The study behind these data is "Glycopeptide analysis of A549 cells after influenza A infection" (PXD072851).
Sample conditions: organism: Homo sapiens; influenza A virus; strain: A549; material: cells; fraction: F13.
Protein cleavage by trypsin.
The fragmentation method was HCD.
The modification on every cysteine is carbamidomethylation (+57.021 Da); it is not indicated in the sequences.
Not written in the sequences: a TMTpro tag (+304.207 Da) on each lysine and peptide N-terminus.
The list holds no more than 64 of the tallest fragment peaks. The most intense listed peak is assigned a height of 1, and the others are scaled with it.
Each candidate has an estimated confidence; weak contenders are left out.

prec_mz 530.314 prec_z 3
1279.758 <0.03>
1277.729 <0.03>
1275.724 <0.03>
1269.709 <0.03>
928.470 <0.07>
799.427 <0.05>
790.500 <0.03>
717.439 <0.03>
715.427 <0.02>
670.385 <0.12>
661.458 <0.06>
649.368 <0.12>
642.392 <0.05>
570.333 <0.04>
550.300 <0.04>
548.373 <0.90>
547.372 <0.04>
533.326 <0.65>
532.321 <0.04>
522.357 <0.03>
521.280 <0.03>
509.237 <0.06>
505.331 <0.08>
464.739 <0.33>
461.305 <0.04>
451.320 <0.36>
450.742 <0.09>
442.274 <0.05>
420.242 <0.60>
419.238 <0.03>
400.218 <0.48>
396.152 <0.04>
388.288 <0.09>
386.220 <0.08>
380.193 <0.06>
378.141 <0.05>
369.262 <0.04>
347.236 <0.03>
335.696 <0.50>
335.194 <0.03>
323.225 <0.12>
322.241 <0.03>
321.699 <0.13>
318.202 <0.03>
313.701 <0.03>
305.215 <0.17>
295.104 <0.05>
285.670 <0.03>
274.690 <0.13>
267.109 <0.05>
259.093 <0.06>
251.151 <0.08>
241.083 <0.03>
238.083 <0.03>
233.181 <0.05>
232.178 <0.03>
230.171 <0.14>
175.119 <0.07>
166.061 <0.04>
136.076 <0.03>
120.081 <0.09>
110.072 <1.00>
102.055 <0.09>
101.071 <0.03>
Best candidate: DIHEELPK (very high)
Modified residues: only the fixed ones; Bonds covered: 7 of 7; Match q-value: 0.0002; Source protein: Guanine nucleotide-binding protein-like 3 (GNL3, Q9BVP2); Species: Homo sapiens; Observed mass: 1587.920 Da; Order not shown by the fragments: none
Matched peaks:
451.32 → y1+ +K
548.37 → y2+ +P
274.69 → y2++
661.46 → y3+ +L
790.50 → y4+ +E
420.24 → b1+ +D
533.33 → b2+ +I
670.39 → b3+ +H
335.70 → b3++
799.43 → b4+ +E
400.22 → b4++
928.47 → b5+ +E
464.74 → b5++
521.28 → b6++ +L
505.33 → a2+
642.39 → a3+
241.08 → int EE-H2O
251.15 → int IH
259.09 → int EE
267.11 → int HE
378.14 → int HEE-H2O
380.19 → int IHE
396.15 → int HEE
509.24 → int IHEE
102.06 → imm(E)
110.07 → imm(H)
305.22 → cleaved tag